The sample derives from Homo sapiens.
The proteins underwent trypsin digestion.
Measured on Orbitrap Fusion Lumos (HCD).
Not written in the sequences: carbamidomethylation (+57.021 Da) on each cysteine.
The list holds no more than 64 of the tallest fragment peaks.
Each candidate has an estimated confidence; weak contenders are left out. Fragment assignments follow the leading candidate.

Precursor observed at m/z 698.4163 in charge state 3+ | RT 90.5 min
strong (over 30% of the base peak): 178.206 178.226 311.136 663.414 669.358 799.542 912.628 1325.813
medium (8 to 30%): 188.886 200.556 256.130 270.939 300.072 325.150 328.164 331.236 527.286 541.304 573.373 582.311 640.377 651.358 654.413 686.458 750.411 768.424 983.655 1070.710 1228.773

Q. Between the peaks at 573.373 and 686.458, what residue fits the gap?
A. Difference 113.085, in line with leucine or isoleucine (L/I) (residue mass 113.084).

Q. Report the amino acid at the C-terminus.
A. Lysine, written K.

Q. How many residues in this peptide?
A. 19 amino acid residues.

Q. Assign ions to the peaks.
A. internal-PSA 256.13, b3-NH3 311.14, b3 328.16, y3 331.24, internal-PSASAL 527.29, y4 573.37, b6-H2O 651.36, y12-H2O^2 654.41, y12^2 663.41, b6 669.36, y5 686.46, b7-H2O 750.41, b7 768.42, y6 799.54, y7 912.63, y8 983.66, y9 1070.71, y11 1228.77, y12 1325.81

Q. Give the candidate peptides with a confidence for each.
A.
- QAQIEVVPSASALIIK(+114.04)ALK [secure]

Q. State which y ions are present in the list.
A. y3, y4, y5, y6, y7, y8, y9, y11 and y12.

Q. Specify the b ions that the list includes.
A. b3, b6 and b7.